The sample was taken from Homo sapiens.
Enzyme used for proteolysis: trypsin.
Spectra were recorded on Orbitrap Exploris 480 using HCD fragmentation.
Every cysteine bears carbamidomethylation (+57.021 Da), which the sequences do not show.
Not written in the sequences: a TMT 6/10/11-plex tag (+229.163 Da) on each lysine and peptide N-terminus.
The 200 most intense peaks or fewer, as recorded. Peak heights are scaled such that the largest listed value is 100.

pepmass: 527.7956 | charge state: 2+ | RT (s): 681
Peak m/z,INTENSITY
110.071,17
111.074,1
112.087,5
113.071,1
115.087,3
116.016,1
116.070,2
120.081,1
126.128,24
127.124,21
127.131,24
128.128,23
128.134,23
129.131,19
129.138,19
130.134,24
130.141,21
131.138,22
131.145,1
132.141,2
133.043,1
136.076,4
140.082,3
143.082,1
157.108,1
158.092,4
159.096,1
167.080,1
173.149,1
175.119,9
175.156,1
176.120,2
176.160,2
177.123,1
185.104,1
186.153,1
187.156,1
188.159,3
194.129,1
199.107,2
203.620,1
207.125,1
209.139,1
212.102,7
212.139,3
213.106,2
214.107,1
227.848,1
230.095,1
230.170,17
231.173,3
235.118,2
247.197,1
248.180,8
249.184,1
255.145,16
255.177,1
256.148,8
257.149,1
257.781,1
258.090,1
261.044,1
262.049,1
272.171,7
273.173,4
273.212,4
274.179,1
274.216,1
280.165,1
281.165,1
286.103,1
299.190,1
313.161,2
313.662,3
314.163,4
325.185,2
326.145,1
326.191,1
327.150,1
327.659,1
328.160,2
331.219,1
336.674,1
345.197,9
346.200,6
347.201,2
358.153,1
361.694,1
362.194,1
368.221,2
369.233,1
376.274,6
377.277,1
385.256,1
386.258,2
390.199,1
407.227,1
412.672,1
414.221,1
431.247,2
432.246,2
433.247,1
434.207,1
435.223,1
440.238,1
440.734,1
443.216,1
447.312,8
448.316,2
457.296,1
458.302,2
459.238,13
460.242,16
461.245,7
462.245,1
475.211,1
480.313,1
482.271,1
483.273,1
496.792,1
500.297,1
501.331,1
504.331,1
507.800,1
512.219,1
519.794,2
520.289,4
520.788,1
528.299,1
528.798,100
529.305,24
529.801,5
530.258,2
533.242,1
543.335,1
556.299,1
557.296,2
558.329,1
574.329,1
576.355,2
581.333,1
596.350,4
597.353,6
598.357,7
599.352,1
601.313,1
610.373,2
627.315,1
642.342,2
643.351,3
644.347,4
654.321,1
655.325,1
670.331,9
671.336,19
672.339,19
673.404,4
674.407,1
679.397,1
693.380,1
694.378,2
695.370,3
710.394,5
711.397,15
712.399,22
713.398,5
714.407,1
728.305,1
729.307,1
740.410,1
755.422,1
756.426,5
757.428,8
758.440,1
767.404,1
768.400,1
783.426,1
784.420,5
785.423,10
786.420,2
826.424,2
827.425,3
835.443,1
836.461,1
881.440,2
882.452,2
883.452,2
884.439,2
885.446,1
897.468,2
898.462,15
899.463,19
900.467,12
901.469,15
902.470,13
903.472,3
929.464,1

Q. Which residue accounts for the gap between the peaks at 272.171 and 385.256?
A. Observed difference: 113.085. Matching residue: leucine or isoleucine (L/I). Residue mass: 113.084.

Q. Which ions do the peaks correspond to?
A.
mz,ion
175.119,y1 +R
272.171,y2 +P
385.256,y3 +L
596.350,y5 +PN
710.394,y6 +N
345.197,b1 +D
459.238,b2 +N
670.331,b4 +PN
783.426,b5 +L
157.108,y1-H2O
158.092,y1-NH3
255.145,y2-NH3
482.271,y4-NH3
431.247,a2
642.342,a4
755.422,a5
112.087,R-NH3 immonium
230.170,whole tag
126.128,reporter
127.124,reporter
127.131,reporter
128.128,reporter
128.134,reporter
129.131,reporter
129.138,reporter
130.134,reporter
130.141,reporter
131.138,reporter
131.145,reporter
132.141,reporter isotope
159.096,y1-NH3 isotope
176.120,y1 isotope
177.123,y1 2nd isotope
231.173,whole tag isotope

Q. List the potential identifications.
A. DNPNLPR (prob. 0.95)

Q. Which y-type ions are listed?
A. y1, y2, y3, y5 and y6.

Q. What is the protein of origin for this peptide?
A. Albumin (ALB, P02768), residues 132 to 138.

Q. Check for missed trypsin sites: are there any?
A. Count: 0.

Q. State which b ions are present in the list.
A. b1, b2, b4 and b5.